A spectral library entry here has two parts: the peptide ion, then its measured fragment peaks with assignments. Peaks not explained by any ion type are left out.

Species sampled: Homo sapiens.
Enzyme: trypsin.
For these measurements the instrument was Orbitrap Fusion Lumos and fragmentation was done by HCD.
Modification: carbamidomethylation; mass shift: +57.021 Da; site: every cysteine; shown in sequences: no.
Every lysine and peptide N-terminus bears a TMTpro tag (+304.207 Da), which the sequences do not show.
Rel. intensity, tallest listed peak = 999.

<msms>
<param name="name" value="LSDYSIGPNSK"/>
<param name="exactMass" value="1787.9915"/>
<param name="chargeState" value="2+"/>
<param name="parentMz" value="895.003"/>
<mz_values>305.214 390.303 418.298 451.319 505.330 538.351 620.357 749.446 755.424 783.419 789.442 806.468 842.456 852.442 870.451 885.997 919.552 955.540 965.525 983.535 1006.583 1040.556 1169.646 1251.652 1284.672 1338.684 1371.705</mz_values>
<intensity_values>160 107 320 178 80 184 485 389 59 249 41 999 54 118 496 138 195 114 197 332 209 298 294 89 64 52 180</intensity_values>
<label>"intact tag" "a1" "b1" "y1" "b2" "y2" "b3" "y4" "a4" "b4" "y5-NH3" "y5" "a5" "b5-H2O" "b5" "precursor-H2O++" "y6" "a6" "b6-H2O" "b6" "y7" "b7" "y8" "b9" "y9" "b10" "y10"</label>
</msms>
Match confidence: confident

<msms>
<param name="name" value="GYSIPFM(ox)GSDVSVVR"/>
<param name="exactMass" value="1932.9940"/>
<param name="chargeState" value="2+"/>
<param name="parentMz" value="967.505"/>
<mz_values>175.118 305.214 362.235 460.288 497.304 525.299 559.355 584.335 594.320 612.330 697.420 707.404 725.414 818.436 935.504 1145.593 1209.591 1210.595 1410.714</mz_values>
<intensity_values>235 88 243 102 159 284 692 85 130 797 415 271 999 125 343 813 259 381 94</intensity_values>
<label>"y1" "intact tag" "b1" "y4" "a2" "b2" "y5" "a3" "b3-H2O" "b3" "a4" "b4-H2O" "b4" "y8" "precursor-CH4SO++" "y11-CH4SO" "y11" "y11 iso1" "b11-CH4SO"</label>
</msms>
Match confidence: confident

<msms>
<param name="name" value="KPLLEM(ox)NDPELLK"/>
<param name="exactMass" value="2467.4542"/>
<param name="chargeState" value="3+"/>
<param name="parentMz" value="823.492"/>
<mz_values>227.102 305.214 340.186 369.261 451.319 452.295 474.330 530.872 564.403 595.393 677.487 725.932 737.515 783.445 802.158 806.529 817.819 896.492 903.581 947.651 1018.608 1060.735 1132.651 1189.777 1501.885 1667.949</mz_values>
<intensity_values>58 116 58 199 575 57 155 159 368 207 257 57 412 457 314 88 81 99 999 56 72 55 68 59 65 57</intensity_values>
<label>"PE internal" "intact tag" "PEL internal" "b1++" "y1" "y5++" "b3++" "b4++" "y2" "b5++" "y3" "b7++" "b1" "b8++" "precursor-CH4SO+++" "y4" "precursor-NH3+++" "b10++" "y5" "b3" "y6" "b4" "y7" "b5" "b8-CH4SO" "y12-CH4SO"</label>
</msms>
Match confidence: confident

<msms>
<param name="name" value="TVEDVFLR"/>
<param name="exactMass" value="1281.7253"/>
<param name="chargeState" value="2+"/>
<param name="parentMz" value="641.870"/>
<mz_values>120.080 175.118 271.176 288.202 305.214 406.261 534.339 632.863 634.372 649.365 749.398 848.466 877.475 995.533 1108.610</mz_values>
<intensity_values>169 367 111 115 156 93 999 135 117 148 811 343 112 394 110</intensity_values>
<label>"immonium F" "y1" "y2-NH3" "y2" "intact tag" "b1" "y4" "precursor-H2O++" "b3" "y5" "b4" "b5" "y7" "b6" "b7"</label>
</msms>
Match confidence: confident